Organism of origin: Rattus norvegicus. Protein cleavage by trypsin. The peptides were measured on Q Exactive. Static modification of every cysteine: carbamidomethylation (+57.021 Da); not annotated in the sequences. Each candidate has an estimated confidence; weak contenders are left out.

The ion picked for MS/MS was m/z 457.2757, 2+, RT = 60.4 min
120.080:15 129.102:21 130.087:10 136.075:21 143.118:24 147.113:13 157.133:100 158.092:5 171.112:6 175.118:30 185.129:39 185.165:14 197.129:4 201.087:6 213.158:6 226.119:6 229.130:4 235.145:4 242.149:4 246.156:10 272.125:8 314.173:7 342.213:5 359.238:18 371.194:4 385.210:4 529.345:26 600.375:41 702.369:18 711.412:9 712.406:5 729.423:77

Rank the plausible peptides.
AIEAAVLAR (99%)

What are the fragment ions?
157.13 a2 | 729.42 y7 | 600.38 y6 | 185.13 b2 | 175.12 y1 | 529.35 y5 | 143.12 internal AV-CO | 359.24 y3 | 185.17 internal VL-CO | 246.16 y2 | 711.41 y7-H2O | 272.13 internal EAA | 314.17 b3 | 171.11 internal AV | 201.09 internal EA | 213.16 internal VL | 158.09 y1-NH3 | 342.21 y3-NH3 | 712.41 y7-NH3 | 242.15 internal AAV | 229.13 y2-NH3 | 385.21 b4 | 371.19 internal EAAV

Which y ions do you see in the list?
y1, y2, y3, y5, y6 and y7.

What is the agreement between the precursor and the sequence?
By calculation the m/z is 457.2769, which means an error of -2.6 ppm.